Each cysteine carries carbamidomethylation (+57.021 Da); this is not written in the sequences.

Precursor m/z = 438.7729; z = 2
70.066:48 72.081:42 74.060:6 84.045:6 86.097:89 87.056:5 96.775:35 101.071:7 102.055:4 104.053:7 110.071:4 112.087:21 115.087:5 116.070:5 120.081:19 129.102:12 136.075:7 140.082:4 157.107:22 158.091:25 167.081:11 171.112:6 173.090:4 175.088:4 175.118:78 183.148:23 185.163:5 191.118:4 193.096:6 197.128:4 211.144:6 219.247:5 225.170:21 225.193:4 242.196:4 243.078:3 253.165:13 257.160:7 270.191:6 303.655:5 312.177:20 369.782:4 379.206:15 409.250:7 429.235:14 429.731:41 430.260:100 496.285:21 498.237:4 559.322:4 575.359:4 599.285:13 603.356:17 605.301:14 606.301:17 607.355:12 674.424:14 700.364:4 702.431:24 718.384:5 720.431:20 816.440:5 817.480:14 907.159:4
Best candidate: RLLGYVR
Assignment confidence: high, 90%
Other candidates: none
Mods: none; Cleavages seen: 4 of 6; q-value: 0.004; Stretches of unproven order: L3-Y5
Identified fragments:
175.118  y1
607.355  y5
720.431  y6
270.191  b2
603.356  b5
702.431  b6
157.107  y1-18
158.091  y1-17
257.160  y2-17
253.165  b2-17
242.196  a2
575.359  a5
430.260  prec-17^2+
171.112  int LG
72.081  imm(V)
86.097  imm(L/I)
112.087  imm(R-17)
136.075  imm(Y)

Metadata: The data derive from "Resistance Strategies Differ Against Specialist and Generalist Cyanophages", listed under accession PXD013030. The sample: organism: Synechococcus; treatment: cyanophage infection. Peptides were produced with trypsin as the protease. MS2 spectra: HCD, acquired on Q Exactive.